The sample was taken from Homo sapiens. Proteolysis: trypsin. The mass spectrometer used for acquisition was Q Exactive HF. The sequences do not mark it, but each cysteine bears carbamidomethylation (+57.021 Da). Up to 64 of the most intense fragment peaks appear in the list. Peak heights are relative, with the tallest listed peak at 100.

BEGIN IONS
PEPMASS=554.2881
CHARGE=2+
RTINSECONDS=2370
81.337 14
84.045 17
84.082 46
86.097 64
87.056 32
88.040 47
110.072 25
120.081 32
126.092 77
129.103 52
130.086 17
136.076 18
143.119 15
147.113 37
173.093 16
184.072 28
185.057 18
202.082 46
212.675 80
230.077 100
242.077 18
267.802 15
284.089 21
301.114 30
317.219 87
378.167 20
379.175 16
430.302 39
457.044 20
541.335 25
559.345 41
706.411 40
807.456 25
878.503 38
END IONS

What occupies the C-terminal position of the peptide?
The residue is lysine (K).

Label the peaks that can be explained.
y1 +K	147.113
y2 +K[Acetyl]	317.219
y3 +I	430.302
y4 +E	559.345
y5 +F	706.411
y6 +T	807.456
y7 +A	878.503
b2 +ND	230.077
b3 +A	301.114
y1-H2O	129.103
y1-NH3	130.086
y4-H2O	541.335
b3-NH3	284.089
a1	87.056
a2	202.082
AT internal	173.093
TFE internal	378.167
immonium E-H2O	84.045
immonium K-NH3	84.082
immonium L/I	86.097
immonium D	88.040
immonium F	120.081
immonium K(ac)-NH3	126.092
immonium K(ac)	143.119

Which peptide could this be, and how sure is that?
{"NDATFEIK[Acetyl]K": "very high"}

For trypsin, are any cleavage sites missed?
Zero missed sites.